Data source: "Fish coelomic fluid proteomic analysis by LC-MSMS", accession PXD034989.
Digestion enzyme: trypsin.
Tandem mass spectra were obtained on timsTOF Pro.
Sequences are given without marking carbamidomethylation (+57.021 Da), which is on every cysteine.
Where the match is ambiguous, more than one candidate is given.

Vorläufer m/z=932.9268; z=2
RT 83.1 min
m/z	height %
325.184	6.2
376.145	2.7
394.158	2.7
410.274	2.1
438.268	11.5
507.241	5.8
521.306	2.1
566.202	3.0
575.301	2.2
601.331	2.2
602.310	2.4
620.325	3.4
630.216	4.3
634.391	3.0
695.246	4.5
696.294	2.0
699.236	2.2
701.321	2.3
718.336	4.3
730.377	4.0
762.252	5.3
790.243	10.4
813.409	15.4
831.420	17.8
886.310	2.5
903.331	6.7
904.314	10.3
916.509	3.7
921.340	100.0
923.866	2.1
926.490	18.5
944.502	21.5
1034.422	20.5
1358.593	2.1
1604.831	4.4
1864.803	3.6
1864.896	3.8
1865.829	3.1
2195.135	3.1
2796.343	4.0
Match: YETLPNIIPEECNCI (0.99)
Modifications: only the fixed ones; Elemental formula: C80H125N19O28S2; Precursor error: +0.4 ppm; Share of listed intensity explained: 82%; Backbone bonds with an ion: 7 of 14; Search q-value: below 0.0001; Observed mass: 1863.839 Da; Order not fixed by the main ion series: Y1-T3, P5-N6, P9-E10, C12-I15
Explained peaks: 566.20 (y4); 695.25 (y5); 921.34 (y7); 1034.42 (y8); 1358.59 (y11); 394.16 (b3); 507.24 (b4); 718.34 (b6); 831.42 (b7); 944.50 (b8); 903.33 (y7-18); 904.31 (y7-17); 376.15 (b3-18); 813.41 (b7-18); 926.49 (b8-18); 916.51 (a8); 325.18 (int(LPN)); 438.27 (int(LPNI)); 630.22 (int(PEECN)); 790.24 (int(PEECNC))